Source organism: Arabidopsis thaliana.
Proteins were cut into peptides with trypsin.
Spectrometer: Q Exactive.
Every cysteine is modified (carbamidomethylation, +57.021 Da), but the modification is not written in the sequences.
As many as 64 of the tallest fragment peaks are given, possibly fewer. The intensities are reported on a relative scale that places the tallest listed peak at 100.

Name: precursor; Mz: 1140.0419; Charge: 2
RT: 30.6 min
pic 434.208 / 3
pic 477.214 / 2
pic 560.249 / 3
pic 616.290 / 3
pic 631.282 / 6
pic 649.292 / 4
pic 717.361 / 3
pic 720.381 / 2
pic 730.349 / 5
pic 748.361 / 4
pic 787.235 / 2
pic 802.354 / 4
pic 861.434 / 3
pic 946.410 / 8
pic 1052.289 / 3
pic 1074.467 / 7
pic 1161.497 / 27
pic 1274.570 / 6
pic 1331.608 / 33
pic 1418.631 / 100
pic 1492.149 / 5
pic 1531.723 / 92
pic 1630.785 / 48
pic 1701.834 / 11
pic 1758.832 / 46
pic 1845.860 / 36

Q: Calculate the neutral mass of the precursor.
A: 2278.069 Da, obtained as 2 × (m/z − 1.00728).

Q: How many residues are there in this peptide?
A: Number of residues: 23.

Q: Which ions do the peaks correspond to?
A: {"y13": 1418.631, "y14": 1531.723, "y15": 1630.785, "y17": 1758.832, "y18": 1845.860, "y12": 1331.608, "y10": 1161.497, "y16": 1701.834, "y8": 946.410, "y9": 1074.467, "y11": 1274.570, "b8-H2O": 631.282, "b9-H2O": 730.349, "b9": 748.361, "b8": 649.292, "y6": 802.354, "y4": 616.290, "b7-H2O": 560.249, "b10": 861.434, "b5": 434.208}

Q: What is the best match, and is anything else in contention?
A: TAGGFSGAVISGLSQGSGEYFMR [99%]

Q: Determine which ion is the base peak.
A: The signal at m/z 1418.631 corresponds to y13, namely the last 13 residues (SGLSQGSGEYFMR), charge 1+.

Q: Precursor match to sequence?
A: With a calculated m/z of 1140.0417, the error comes to +0.2 ppm.